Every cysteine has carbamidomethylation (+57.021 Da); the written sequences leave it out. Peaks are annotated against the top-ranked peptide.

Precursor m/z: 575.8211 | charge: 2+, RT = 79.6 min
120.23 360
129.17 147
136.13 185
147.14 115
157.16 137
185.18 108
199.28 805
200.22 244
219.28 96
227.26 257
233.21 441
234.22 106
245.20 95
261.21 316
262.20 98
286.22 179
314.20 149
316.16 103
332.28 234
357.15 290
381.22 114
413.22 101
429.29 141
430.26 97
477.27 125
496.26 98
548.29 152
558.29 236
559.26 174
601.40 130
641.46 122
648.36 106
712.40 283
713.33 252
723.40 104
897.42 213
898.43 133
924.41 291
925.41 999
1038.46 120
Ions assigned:
147.14,y1
381.22,y3
496.26,y4
924.41,y8
227.26,b2
314.20,b3
429.29,b4
129.17,y1-H2O
199.28,a2
286.22,a3
120.23,Imm-F
Best candidate: IISDILDFSK (99%)
Elemental formula: C53H87N11O17
Monoisotopic mass: 1149.6281 Da
Bonds covered: 6 of 9
Precursor neutral mass: 1149.628 Da
Residues the ladder does not order: F8-S9

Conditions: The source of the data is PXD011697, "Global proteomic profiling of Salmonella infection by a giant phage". The analysed material came from Salmonella phage SPN3US. Recorded for this sample: material: cells; medium: M9CA medium with glucose. Digestion enzyme: trypsin. The mass spectrometer was Orbitrap Fusion Lumos. MS2 resolution: low (0.5 m/z tolerance).